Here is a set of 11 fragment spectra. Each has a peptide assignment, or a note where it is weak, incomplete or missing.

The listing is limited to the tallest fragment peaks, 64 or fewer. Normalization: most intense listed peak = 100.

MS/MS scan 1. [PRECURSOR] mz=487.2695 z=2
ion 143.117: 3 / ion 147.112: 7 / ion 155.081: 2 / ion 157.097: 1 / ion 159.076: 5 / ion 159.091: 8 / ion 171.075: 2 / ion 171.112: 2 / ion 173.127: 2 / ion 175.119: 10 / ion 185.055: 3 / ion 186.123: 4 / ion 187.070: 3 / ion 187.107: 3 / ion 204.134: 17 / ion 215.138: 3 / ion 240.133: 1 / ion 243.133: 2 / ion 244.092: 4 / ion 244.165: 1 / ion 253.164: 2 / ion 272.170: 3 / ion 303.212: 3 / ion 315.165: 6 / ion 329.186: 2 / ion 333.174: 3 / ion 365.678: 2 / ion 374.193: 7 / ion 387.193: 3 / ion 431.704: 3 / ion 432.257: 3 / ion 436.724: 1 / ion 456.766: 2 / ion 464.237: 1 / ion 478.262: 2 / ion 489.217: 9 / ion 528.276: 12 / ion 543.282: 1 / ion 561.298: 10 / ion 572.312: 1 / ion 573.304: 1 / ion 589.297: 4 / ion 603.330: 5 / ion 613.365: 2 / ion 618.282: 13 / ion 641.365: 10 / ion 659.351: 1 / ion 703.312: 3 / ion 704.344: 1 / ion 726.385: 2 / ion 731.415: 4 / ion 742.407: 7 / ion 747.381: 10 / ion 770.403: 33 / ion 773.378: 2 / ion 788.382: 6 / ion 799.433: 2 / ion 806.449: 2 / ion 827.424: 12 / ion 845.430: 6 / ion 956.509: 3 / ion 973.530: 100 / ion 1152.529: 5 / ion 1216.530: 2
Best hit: LREEIEGK
Estimated confidence: fair, 80%
Observed mass: 972.524 Da
Fragment matches: 147.112 is y1, 186.123 is y2-18, 187.107 is y2-17, 204.134 is y2, 253.164 is b2-17, 315.165 is y3-18, 333.174 is y3, 478.262 is p-18^2, 528.276 is b4, 613.365 is a5, 641.365 is b5, 704.344 is y6, 742.407 is a6, 770.403 is b6, 799.433 is a7, 827.424 is b7, 973.530 is p

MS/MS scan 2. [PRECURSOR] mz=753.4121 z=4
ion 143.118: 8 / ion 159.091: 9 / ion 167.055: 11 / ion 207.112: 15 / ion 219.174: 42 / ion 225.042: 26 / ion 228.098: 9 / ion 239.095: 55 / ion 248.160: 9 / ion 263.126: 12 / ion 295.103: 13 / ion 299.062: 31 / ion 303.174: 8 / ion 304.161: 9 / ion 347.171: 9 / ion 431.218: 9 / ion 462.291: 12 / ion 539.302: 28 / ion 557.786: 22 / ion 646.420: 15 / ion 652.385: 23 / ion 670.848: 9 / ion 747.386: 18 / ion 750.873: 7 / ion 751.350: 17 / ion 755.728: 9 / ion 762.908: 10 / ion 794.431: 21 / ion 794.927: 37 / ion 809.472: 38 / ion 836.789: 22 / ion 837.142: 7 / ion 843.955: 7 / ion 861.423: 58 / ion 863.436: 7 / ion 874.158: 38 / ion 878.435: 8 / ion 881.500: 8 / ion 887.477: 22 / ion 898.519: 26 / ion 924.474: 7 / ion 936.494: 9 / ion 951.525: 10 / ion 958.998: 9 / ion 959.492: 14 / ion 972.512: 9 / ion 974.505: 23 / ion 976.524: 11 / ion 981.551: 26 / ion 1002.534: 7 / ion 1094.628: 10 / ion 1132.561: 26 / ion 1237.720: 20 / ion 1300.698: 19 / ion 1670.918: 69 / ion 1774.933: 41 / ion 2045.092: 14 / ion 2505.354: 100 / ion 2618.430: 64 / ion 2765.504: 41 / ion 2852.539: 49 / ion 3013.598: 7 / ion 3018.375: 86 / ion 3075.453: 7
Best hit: unidentified
Observed mass: 3009.619 Da

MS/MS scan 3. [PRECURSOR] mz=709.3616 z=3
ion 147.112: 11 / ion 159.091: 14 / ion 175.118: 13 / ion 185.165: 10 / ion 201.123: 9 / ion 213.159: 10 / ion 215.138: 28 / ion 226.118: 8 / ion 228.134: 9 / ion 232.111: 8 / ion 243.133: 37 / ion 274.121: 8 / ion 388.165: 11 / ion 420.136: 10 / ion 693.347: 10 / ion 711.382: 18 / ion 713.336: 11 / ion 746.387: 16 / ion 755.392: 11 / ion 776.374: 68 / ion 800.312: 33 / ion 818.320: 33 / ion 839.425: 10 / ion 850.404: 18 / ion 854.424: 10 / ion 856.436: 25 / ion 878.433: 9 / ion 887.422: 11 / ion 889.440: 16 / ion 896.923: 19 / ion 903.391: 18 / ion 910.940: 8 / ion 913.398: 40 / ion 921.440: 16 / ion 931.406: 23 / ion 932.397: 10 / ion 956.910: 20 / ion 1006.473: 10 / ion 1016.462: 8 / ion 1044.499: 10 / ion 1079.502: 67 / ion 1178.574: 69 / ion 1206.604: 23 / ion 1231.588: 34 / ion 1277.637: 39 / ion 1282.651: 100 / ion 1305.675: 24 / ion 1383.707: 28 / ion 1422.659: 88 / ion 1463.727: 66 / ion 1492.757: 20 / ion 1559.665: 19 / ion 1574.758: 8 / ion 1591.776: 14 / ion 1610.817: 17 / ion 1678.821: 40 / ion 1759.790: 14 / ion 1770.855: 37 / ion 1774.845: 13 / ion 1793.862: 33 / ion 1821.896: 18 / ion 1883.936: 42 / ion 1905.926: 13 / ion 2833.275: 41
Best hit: no peptide assigned
Observed mass: 2125.063 Da

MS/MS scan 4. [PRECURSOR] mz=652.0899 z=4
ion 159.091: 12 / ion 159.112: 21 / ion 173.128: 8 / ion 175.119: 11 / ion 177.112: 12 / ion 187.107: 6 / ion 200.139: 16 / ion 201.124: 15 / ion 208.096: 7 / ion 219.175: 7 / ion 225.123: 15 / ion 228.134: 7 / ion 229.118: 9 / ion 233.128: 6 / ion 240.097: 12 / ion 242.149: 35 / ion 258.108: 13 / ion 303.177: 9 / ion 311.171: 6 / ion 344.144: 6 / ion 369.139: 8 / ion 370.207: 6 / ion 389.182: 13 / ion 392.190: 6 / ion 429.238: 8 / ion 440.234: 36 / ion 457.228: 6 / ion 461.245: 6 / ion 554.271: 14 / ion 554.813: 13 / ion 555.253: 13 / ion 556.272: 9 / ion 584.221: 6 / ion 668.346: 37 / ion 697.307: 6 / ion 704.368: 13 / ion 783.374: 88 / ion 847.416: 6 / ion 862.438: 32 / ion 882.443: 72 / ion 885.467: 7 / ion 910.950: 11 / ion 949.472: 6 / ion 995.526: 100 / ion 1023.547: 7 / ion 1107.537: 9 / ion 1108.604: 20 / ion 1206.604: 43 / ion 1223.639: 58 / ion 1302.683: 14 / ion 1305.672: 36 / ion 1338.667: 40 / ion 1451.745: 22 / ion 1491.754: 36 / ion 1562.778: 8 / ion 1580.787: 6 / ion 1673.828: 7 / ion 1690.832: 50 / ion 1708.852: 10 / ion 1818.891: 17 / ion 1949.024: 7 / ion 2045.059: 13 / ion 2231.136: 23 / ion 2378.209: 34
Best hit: unknown
Observed mass: 2604.330 Da

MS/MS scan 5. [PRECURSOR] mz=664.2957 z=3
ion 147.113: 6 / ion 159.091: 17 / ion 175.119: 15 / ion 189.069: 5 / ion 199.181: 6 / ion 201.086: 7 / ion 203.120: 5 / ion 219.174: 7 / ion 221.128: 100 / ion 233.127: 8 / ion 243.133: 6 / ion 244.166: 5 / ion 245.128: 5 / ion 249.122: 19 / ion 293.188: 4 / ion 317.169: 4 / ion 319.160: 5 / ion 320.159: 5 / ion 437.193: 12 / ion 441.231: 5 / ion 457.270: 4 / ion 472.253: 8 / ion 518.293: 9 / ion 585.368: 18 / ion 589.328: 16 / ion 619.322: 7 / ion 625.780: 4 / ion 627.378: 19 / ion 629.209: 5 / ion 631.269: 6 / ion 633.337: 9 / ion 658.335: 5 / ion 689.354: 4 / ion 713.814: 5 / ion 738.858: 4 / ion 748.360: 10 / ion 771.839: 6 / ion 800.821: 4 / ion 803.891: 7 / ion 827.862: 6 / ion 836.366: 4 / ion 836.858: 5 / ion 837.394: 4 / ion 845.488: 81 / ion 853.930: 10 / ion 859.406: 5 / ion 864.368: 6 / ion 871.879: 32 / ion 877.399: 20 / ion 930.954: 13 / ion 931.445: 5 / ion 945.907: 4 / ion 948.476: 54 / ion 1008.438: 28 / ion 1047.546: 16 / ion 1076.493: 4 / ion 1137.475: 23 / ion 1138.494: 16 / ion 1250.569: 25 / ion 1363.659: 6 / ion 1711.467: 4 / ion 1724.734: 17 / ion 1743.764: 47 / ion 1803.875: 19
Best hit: TFAEVTDLDNEVNNMLK plus a calcium ion in place of two protons (+37.947 Da), site not determined
Estimated confidence: tentative, 40%
Observed mass: 1989.865 Da
Fragment matches: 147.113 is y1, 221.128 is a2, 249.122 is b2, 320.159 is b3, 619.322 is y5, 771.839 is y13^2, 836.366 is y14^2, 871.879 is y15^2, 1076.493 is y9, 1724.734 is y15-18

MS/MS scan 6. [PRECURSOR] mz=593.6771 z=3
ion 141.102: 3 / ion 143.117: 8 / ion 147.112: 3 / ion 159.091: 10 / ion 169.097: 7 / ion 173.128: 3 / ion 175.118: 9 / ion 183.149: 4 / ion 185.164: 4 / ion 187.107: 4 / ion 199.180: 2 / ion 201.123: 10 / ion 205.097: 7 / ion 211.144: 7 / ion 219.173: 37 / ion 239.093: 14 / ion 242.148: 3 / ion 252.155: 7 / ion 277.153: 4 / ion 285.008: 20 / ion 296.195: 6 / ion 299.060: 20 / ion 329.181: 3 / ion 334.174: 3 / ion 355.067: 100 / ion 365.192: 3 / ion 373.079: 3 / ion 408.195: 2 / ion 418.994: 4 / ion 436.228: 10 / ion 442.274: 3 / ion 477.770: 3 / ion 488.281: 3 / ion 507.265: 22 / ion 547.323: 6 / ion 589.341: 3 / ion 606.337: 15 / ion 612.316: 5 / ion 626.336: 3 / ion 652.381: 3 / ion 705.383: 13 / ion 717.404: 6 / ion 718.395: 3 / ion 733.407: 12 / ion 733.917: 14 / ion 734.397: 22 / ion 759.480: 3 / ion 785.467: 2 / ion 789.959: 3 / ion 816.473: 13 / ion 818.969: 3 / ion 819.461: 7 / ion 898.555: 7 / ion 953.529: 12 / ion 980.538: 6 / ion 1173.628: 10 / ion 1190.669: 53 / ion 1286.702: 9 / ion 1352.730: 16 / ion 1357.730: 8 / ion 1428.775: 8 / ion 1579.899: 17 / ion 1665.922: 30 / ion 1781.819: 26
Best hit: LSIITK[Methyl]DLFQVAFNR
Estimated confidence: fair, 75%
Also possible: LSIITKD[Methyl]LFQVAFNR [speculative, 15%]
Observed mass: 1778.009 Da
Fragment matches (best match): 173.128 is a2, 175.118 is y1, 201.123 is b2, 296.195 is b3-18, 436.228 is y3, 488.281 is internal LFQV, 507.265 is y4, 606.337 is y5, 626.336 is y10^2, 733.407 is y12^2, 734.397 is y6, 785.467 is b7, 789.959 is y13^2, 898.555 is b8, 1352.730 is y11, 1665.922 is y14

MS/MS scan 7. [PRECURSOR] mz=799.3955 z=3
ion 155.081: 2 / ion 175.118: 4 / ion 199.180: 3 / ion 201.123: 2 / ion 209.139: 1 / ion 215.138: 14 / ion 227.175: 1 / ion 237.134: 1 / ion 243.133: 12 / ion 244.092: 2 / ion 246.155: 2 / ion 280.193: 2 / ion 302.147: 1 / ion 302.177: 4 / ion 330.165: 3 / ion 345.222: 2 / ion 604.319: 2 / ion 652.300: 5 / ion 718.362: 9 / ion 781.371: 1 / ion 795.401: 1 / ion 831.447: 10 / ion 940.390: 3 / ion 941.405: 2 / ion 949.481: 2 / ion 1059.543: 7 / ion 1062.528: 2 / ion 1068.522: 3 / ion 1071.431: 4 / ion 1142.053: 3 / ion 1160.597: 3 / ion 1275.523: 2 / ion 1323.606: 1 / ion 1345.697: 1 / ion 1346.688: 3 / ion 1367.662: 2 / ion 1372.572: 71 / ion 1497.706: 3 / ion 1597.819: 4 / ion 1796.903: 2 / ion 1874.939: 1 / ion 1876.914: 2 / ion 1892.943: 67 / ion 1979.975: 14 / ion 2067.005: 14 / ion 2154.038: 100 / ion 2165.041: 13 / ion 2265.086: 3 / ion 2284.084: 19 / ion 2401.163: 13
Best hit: IESSSPTVVEGQTLDLNC[Carbamidomethyl]VVAR with a sodium ion in place of a proton (+21.982 Da); the site is not settled
Estimated confidence: good, 90%
Observed mass: 2395.165 Da
Fragment matches: 175.118 is y1, 201.123 is internal TV, 215.138 is a2, 243.133 is b2, 246.155 is y2, 330.165 is b3, 345.222 is y3, 604.319 is y5, 718.362 is y6, 831.447 is y7, 1068.522 is y20-18^2, 1142.053 is y21^2, 1160.597 is y10, 1874.939 is y17-18, 1892.943 is y17, 1979.975 is y18, 2067.005 is y19, 2154.038 is y20, 2265.086 is y21-18

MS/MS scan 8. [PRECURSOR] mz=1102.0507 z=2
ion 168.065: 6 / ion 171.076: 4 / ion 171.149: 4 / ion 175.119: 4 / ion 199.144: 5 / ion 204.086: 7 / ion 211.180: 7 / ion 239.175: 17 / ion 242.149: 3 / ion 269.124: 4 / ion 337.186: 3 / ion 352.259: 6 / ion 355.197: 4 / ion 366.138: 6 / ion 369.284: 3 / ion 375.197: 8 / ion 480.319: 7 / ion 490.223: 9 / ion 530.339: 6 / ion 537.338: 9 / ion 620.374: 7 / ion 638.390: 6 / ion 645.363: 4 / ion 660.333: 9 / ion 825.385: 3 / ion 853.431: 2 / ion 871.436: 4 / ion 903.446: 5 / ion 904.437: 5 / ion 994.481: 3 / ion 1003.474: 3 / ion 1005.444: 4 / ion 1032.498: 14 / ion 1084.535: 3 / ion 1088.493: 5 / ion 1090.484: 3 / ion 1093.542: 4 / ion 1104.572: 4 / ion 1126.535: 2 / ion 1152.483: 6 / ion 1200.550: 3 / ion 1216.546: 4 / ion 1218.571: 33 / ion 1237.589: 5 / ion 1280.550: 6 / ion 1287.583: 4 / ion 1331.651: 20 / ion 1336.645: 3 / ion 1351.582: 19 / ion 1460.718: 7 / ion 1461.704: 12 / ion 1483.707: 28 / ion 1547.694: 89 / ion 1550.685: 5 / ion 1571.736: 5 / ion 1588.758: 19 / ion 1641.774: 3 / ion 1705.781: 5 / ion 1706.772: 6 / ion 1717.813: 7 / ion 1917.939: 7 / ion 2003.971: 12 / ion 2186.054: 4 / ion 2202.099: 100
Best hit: VVSSLQQEIWEEEDLNRK as its M+1 isotope
Estimated confidence: fair, 65%
Also possible: VVSSLQ[Deamidated]QEIWEEEDLNRK [speculative, 25%]
Observed mass: 2202.087 Da (M+1 peak)
Fragment matches (best match): 171.149 is a2, 199.144 is b2, 355.197 is b4-18, 530.339 is y4, 645.363 is y5, 853.431 is b8-18, 871.436 is b8, 903.446 is y7, 1032.498 is y8, 1200.550 is y9-18, 1218.571 is y9, 1331.651 is y10, 1460.718 is y11, 1571.736 is y12-17, 1588.758 is y12, 2003.971 is y16, 2202.099 is p

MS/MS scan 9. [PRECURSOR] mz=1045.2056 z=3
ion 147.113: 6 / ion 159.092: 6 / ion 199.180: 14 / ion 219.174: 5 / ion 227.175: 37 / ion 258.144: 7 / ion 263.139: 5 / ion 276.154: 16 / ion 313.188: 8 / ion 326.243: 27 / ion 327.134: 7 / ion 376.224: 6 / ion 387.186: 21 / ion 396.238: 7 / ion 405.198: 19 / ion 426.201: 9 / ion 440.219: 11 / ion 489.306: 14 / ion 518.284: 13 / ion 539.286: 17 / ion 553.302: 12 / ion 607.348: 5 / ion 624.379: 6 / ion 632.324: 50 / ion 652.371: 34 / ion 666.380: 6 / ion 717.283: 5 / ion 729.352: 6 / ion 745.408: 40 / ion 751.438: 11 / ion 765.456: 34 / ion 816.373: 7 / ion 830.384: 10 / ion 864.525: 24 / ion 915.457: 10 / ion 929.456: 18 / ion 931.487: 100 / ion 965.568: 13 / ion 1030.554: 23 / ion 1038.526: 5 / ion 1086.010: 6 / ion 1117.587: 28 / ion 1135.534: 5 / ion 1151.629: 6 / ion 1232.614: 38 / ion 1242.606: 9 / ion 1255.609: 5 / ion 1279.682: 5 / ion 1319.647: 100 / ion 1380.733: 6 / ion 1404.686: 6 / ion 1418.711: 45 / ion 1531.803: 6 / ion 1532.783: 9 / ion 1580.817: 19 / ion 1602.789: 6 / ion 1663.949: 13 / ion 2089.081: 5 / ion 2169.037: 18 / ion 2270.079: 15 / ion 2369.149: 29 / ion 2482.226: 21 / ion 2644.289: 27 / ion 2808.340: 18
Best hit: LLVYYIVTGEQTAELVSDSVWLNIEEK with a sodium ion in place of a proton (+21.982 Da); the site is not settled
Estimated confidence: good, 90%
Observed mass: 3132.595 Da
Fragment matches: 147.113 is y1, 159.092 is W immonium, 199.180 is a2, 227.175 is b2, 258.144 is y2-18, 263.139 is internal VY, 276.154 is y2, 326.243 is b3, 327.134 is internal YY, 376.224 is internal LVY, 387.186 is y3-18, 405.198 is y3, 426.201 is internal VYY, 440.219 is internal YYI, 489.306 is b4, 518.284 is y4, 539.286 is internal LVYY, 624.379 is a5, 632.324 is y5, 652.371 is b5, 745.408 is y6, 765.456 is b6, 864.525 is b7, 931.487 is y7, 965.568 is b8, 1030.554 is y8, 1117.587 is y9, 1135.534 is y20^2, 1151.629 is b10, 1232.614 is y10, 1279.682 is b11, 1319.647 is y11, 1380.733 is b12, 1404.686 is y24^2, 1418.711 is y12, 1531.803 is y13, 1602.789 is b14, 2169.037 is y19, 2270.079 is y20, 2369.149 is y21, 2482.226 is y22, 2808.340 is y24

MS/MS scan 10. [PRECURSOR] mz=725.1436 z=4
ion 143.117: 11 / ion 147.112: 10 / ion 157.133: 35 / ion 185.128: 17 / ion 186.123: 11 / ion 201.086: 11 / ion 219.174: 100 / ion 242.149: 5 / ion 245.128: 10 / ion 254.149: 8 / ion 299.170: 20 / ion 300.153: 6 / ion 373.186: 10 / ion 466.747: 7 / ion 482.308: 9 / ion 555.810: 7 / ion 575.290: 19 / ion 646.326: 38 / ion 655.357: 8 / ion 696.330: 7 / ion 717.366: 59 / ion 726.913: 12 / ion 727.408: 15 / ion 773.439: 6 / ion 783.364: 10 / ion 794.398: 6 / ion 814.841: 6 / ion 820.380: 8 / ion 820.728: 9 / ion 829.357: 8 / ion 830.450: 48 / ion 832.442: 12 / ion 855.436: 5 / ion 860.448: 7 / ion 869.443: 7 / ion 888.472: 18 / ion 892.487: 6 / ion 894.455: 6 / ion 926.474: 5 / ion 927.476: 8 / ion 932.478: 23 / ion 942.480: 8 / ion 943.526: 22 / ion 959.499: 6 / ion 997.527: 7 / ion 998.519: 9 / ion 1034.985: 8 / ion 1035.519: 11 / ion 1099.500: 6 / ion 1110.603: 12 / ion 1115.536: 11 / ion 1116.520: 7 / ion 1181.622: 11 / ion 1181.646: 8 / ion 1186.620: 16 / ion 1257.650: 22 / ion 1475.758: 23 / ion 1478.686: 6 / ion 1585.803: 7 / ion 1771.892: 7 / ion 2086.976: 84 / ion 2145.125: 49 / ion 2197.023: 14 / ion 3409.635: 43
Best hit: AINVQEEK[Methyl]IAALQAFADQLIAAGHYAK
Estimated confidence: tentative, 60%
Also possible: AINVQE[Methyl]EKIAALQAFADQLIAAGHYAK [speculative, 15%]; AINVQEE[Methyl]KIAALQAFADQLIAAGHYAK [speculative, 15%]
Observed mass: 2896.545 Da
Fragment matches (best match): 147.112 is y1, 157.133 is a2, 185.128 is b2, 299.170 is b3, 555.810 is b10^2, 575.290 is y5, 646.326 is y6, 717.366 is y7, 830.450 is y8, 943.526 is y9, 1110.603 is b10, 1181.646 is b11, 1186.620 is y11, 1257.650 is y12, 1475.758 is y14, 1585.803 is y15-18

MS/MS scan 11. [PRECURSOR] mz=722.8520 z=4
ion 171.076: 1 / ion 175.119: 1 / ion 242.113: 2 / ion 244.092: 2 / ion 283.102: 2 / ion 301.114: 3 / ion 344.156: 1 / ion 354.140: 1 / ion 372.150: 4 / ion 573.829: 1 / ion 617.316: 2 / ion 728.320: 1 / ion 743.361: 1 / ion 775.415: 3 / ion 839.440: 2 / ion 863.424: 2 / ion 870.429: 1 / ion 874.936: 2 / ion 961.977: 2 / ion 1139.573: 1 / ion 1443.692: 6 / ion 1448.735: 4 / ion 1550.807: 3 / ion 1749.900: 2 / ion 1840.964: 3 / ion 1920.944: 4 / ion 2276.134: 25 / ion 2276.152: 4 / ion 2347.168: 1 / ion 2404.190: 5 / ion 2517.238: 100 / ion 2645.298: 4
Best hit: GDAGAP[Oxidation]GAP[Oxidation]GGKGDAGAP[Oxidation]GERGPP[Oxidation]GLAGAP[Oxidation]GLR
Estimated confidence: speculative, 35%
Observed mass: 2887.379 Da
Fragment matches: 171.076 is internal P[Oxidation]G, 175.119 is y1, 242.113 is internal GAP[Oxidation], 244.092 is b3, 283.102 is b4-18, 301.114 is b4, 344.156 is a5, 354.140 is b5-18, 372.150 is b5, 839.440 is y18^2, 863.424 is y29^3, 1920.944 is y21, 2276.134 is y25, 2347.168 is y26, 2404.190 is y27, 2517.238 is y28, 2645.298 is y30

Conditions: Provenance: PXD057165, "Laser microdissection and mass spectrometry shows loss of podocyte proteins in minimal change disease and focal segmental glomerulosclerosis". organism=Homo sapiens. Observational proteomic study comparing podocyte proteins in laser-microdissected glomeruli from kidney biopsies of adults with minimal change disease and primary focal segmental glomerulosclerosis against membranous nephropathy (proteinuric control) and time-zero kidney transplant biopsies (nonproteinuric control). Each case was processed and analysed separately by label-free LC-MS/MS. FFPE kidney sections on PEN slides, deparaffinized; glomeruli laser-microdissected; proteins extracted by heating at 98°C in Tris/zwittergent, reduced with TCEP, alkylated with iodoacetamide, digested with trypsin/LysC; label-free LC-MS/MS on Q Exactive. Cleaved with trypsin. MS instrument: Q Exactive.